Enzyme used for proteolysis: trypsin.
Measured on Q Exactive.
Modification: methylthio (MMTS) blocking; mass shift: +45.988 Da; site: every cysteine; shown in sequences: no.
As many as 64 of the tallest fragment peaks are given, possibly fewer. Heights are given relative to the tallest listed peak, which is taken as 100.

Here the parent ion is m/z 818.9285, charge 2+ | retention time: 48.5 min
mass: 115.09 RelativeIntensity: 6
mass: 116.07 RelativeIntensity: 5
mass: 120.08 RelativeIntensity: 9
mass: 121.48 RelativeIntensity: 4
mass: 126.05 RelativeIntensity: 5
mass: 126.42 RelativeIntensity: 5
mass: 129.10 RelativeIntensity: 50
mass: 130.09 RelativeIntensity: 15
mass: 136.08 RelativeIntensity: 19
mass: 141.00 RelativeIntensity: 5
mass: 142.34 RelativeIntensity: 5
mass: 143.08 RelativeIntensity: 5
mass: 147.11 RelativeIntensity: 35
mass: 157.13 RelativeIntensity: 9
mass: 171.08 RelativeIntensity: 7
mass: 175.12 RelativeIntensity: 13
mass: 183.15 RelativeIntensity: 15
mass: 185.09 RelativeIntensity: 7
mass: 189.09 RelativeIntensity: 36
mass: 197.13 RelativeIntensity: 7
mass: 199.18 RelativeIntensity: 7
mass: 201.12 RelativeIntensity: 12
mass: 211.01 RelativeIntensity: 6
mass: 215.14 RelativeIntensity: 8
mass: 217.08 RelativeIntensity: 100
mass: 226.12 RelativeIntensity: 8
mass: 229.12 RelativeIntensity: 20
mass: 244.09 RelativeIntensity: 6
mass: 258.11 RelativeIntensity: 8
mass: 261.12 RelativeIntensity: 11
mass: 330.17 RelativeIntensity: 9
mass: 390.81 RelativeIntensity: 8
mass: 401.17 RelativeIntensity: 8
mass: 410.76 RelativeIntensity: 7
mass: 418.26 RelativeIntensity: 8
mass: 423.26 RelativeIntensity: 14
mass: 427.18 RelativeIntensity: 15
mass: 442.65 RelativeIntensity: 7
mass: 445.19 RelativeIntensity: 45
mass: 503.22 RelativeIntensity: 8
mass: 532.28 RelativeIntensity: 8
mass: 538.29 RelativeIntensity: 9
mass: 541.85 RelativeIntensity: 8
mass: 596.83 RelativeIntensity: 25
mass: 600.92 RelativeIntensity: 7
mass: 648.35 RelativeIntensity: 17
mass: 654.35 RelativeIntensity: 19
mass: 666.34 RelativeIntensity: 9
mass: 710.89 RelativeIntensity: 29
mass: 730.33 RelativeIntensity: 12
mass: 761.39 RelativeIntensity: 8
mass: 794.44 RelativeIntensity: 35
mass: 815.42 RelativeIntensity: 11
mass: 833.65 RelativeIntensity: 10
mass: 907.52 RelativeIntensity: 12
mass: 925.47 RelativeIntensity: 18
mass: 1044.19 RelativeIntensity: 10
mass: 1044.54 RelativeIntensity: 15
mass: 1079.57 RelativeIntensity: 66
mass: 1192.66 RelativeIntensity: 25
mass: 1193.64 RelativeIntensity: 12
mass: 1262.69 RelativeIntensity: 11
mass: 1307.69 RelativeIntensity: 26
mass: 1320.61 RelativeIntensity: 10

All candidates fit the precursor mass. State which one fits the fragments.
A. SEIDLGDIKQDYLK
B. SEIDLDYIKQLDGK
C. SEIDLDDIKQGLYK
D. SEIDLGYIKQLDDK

Which one? A, SEIDLGDIKQDYLK.

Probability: 99%
Identified fragments:
- 217.08: b2
- 1079.57: y9
- 129.10: y1-H2O
- 445.19: b4
- 189.09: a2
- 147.11: y1
- 794.44: y6
- 710.89: y12^2
- 1307.69: y11
- 596.83: y10^2
- 1192.66: y10
- 229.12: int. ID
- 136.08: imm(Y)
- 654.35: y11^2
- 130.09: y1-NH3
- 427.18: b4-H2O
- 423.26: y3
- 907.52: y7
- 730.33: b7
- 201.12: int. ID-CO
- 666.34: y5
- 538.29: y4
- 330.17: b3
- 401.17: int. DLGD
- 244.09: int. QD